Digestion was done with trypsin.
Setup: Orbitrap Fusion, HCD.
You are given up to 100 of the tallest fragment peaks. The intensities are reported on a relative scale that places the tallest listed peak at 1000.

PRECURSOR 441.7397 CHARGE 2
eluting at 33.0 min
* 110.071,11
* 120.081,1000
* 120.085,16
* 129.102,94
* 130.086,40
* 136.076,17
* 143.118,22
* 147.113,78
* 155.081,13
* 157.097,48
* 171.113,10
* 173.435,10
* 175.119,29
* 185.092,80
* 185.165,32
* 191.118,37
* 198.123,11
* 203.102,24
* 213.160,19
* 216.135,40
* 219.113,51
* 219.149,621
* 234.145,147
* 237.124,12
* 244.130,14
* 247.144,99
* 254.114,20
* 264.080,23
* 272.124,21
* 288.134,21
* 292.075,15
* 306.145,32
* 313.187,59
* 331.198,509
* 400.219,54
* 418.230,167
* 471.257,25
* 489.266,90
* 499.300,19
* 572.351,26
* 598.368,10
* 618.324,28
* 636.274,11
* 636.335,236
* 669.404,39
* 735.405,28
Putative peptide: FVFASPSK 99%
Modified residues: none; Matched intensity: 90%; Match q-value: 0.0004; Order not shown by the fragments: none
Annotated peaks: 147.113 is y1, 234.145 is y2, 331.198 is y3, 418.230 is y4, 489.266 is y5, 636.335 is y6, 735.405 is y7, 247.144 is b2, 129.102 is y1-H2O, 130.086 is y1-NH3, 216.135 is y2-H2O, 313.187 is y3-H2O, 400.219 is y4-H2O, 471.257 is y5-H2O, 618.324 is y6-H2O, 219.149 is a2, 157.097 is internal SP-CO, 185.092 is internal SP, 191.118 is internal FA-CO, 219.113 is internal FA, 254.114 is internal SPS-H2O, 272.124 is internal SPS, 288.134 is internal FAS-H2O, 306.145 is internal FAS, 120.081 is F immonium